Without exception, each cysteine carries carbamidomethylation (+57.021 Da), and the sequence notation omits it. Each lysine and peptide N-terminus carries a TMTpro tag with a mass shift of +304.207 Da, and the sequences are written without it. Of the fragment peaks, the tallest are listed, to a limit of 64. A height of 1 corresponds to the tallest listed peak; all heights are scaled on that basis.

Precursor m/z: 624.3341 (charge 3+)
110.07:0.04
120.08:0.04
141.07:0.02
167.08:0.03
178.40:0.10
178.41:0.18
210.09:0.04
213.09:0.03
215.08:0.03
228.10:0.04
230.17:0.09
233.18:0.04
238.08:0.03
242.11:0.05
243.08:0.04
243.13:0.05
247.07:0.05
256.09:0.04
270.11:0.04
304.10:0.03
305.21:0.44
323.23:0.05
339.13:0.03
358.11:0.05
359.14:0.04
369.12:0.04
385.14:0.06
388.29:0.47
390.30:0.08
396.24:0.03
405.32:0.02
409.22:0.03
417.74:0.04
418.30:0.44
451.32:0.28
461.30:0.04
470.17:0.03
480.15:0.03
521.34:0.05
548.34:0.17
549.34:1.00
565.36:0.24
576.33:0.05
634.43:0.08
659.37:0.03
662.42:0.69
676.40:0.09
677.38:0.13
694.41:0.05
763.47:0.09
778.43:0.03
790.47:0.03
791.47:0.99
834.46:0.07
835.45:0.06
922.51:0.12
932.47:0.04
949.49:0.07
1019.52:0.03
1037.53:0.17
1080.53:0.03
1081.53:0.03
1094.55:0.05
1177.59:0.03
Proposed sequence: LMIEMDGT[-18.0106]ENK
Assignment confidence: 85%
Modified residues: dehydration on T8
Elemental formula: C68[13C]14H137N15[15N]4O25S2
Calculated mass: 1869.9826 Da
Explained intensity: 77%
From protein: Alpha-enolase (ENO1, P06733)
Position in protein: 93-103
Organism: Homo sapiens
Observed mass: 1869.980 Da
Order not shown by the fragments: none
Peak annotations: 549.34: b2, 791.47: b4, 662.42: b3, 305.21: cleaved tag, 418.30: b1, 451.32: y1, 565.36: y2, 548.34: y2-NH3, 1037.53: b6, 677.38: y3-NH3, 922.51: b5, 676.40: y3-H2O, 763.47: a4, 634.43: a3, 390.30: a1, 834.46: y5, 949.49: y6, 385.14: internal DGT[-18.0106]E, 247.07: internal MD, 1094.55: b7, 694.41: y3, 243.13: internal IE, 521.34: a2, 417.74: y5^2, 256.09: internal DGT[-18.0106], 270.11: internal GT[-18.0106]E, 932.47: y6-NH3, 1081.53: y7 13C, 1019.52: b6-H2O, 304.10: internal MDG, 1080.53: y7, 1177.59: b8, 238.08: internal DGT[-18.0106]-H2O, 409.22: y5-NH3^2, 213.09: internal T[-18.0106]E, 141.07: internal GT[-18.0106]

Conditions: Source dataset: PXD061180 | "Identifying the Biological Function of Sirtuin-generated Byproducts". Biological source: Homo sapiens. Recorded for this sample: strain: HCT116; material: cell lysate; extract: soluble fraction after 48-58 °C heat gradient; multiplexed treatments: water control, O-acetyl-ADP-ribose, ADP-ribose, nicotinamide, NAD, AMP (1 mM each). Protein cleavage by trypsin. MS2 spectra: HCD, acquired on Orbitrap Fusion Lumos.